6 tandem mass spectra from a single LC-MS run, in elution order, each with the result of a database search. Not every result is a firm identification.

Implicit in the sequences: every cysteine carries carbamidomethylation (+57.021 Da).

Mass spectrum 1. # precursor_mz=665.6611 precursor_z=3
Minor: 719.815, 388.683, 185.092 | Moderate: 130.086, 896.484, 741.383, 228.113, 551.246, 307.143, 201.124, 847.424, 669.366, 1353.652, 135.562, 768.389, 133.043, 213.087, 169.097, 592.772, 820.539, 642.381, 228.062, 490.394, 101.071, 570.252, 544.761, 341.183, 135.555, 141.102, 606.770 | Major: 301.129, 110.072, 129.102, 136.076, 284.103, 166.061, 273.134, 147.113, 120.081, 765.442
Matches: {"YHPDKGGDEVMFMRIAK selected as M+1": 0.90}
PTMs: none | From protein: Translocation protein SEC63 homolog (Sec63, Q8VHE0) | Taxon: Mus musculus
Peak assignments: y(1) 147.113, y(6) 765.442, y(7) 896.484, y(13)++ 741.383, y(15)++ 847.424, b(2) 301.129, y(1)-H2O 129.102, y(1)-NH3 130.086, y(2)-NH3 201.124, a(2) 273.134, int PD-CO 185.092, int PD 213.087, int PDK 341.183, int PDKGGD 570.252, immonium H 110.072, immonium F 120.081, immonium Y 136.076

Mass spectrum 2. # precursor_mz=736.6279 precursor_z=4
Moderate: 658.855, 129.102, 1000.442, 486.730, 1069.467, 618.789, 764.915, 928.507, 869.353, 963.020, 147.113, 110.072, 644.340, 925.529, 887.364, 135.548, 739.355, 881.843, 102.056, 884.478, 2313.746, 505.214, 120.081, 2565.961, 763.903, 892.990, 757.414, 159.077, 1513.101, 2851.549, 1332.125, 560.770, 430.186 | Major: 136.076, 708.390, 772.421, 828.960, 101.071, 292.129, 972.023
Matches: {"YQQHQDSLSAQLQVVYEHRSRLEK selected as M+1": 0.90}
PTMs: none | From protein: Golgi integral membrane protein 4 (Golim4, Q8BXA1) | Taxon: Mus musculus
Peak assignments: y(1) 147.113, y(7) 925.529, y(10)++ 658.855, y(11)++ 708.390, y(12)++ 772.421, y(13)++ 828.960, y(14)++ 892.990, y(15)++ 928.507, y(16)++ 972.023, b(2) 292.129, b(7) 887.364, b(8) 1000.442, y(1)-H2O 129.102, y(12)-NH3++ 763.903, y(14)-NH3++ 884.478, y(16)-H2O++ 963.020, b(7)-H2O 869.353, b(9)-H2O 1069.467, int SA 159.077, immonium Q 101.071, immonium E 102.056, immonium H 110.072, immonium Y 136.076

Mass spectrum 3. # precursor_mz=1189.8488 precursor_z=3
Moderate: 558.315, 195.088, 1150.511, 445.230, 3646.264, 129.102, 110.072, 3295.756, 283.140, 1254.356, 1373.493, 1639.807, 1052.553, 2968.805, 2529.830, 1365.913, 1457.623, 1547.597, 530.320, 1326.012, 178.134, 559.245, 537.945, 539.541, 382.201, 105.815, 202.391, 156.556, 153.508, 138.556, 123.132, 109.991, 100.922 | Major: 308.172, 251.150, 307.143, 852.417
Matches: {"LHGHLYMPGQEFTNDCEQCVCNAGRWVCK selected as M+1": 0.85}
PTMs: only the fixed ones | From protein: Mucin-2 (Muc2, Q80Z19) | Taxon: Mus musculus
Peak assignments: y(2) 307.143, b(2) 251.150, b(3) 308.172, b(4) 445.230, b(5) 558.315, b(7) 852.417, y(1)-H2O 129.102, a(5) 530.320, int HG 195.088, int PGQ 283.140, immonium H 110.072

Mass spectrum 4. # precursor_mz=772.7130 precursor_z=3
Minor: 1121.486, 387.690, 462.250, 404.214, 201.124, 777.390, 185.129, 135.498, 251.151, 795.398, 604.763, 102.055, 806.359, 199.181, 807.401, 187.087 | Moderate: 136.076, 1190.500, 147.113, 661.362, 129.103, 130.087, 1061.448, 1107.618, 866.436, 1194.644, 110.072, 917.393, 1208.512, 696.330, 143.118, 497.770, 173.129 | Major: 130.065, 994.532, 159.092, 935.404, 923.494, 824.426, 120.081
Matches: {"EGFARCVDWSIAVYTRGAEK selected as M+1": 0.90}
PTMs: only the fixed ones | From protein: Staphylococcal nuclease domain-containing protein 1 (Snd1, Q78PY7) | Taxon: Mus musculus
Peak assignments: y(1) 147.113, y(4) 404.214, y(6) 661.362, y(7) 824.426, y(8) 923.494, y(8)++ 462.250, y(9) 994.532, y(9)++ 497.770, y(10) 1107.618, y(11) 1194.644, b(8) 935.404, b(9) 1121.486, b(10) 1208.512, b(10)++ 604.763, y(1)-H2O 129.103, y(1)-NH3 130.087, y(7)-NH3 807.401, b(8)-H2O 917.393, b(10)-H2O 1190.500, a(1) 102.055, int SI-CO 173.129, int IA 185.129, int SI 201.124, immonium F 120.081, immonium Y 136.076, immonium W 159.092

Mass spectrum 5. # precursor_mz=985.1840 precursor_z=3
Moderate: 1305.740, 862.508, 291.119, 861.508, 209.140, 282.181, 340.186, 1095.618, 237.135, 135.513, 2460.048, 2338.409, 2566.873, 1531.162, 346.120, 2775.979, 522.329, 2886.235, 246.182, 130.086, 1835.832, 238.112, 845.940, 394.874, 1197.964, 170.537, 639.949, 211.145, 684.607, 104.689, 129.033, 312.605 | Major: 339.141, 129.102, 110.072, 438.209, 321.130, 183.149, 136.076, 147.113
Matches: {"NSHVFFATAKDENGKPLAYPLEIYVK selected as M+2": 0.85}
PTMs: none | From protein: Cadherin-17 (Cdh17, Q9R100) | Taxon: Mus musculus
Peak assignments: y(1) 147.113, y(2) 246.182, y(4) 522.329, y(7) 861.508, y(9) 1095.618, y(11) 1305.740, b(3) 339.141, b(4) 438.209, y(1)-H2O 129.102, y(1)-NH3 130.086, b(3)-H2O 321.130, int PL-CO 183.149, int HV-CO 209.140, int PL 211.145, int HV 237.135, int PLA 282.181, int PLE 340.186, immonium H 110.072, immonium Y 136.076, y(7) isotope 862.508

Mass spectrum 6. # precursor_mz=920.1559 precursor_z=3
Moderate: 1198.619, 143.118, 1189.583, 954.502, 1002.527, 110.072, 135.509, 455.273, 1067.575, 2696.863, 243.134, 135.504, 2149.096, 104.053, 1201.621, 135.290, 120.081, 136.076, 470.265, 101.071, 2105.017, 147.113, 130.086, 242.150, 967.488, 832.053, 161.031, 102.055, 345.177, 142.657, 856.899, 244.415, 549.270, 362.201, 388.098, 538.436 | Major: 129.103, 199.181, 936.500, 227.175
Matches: {"LLEAGSSLDIRNAKGETPLDMALQSK selected as M+1": 0.60}
Peak assignments: y(1) 147.113, y(3) 362.201, y(9) 1002.527, y(17)++ 936.500, y(23)++ 1201.621, b(2) 227.175, b(23)++ 1198.619, y(1)-H2O 129.103, y(1)-NH3 130.086, y(3)-NH3 345.177, a(2) 199.181, int IRNA 455.273, immonium Q 101.071, immonium E 102.055, immonium M 104.053

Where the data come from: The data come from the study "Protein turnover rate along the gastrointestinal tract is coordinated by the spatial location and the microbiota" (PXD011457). The biological material was derived from Mus musculus. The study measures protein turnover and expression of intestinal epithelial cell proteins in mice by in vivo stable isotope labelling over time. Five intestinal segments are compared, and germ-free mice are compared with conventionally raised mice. Sample details: fraction: SAX fraction pH 3. Enzymatic digestion was performed using trypsin. Spectra were acquired by HCD fragmentation.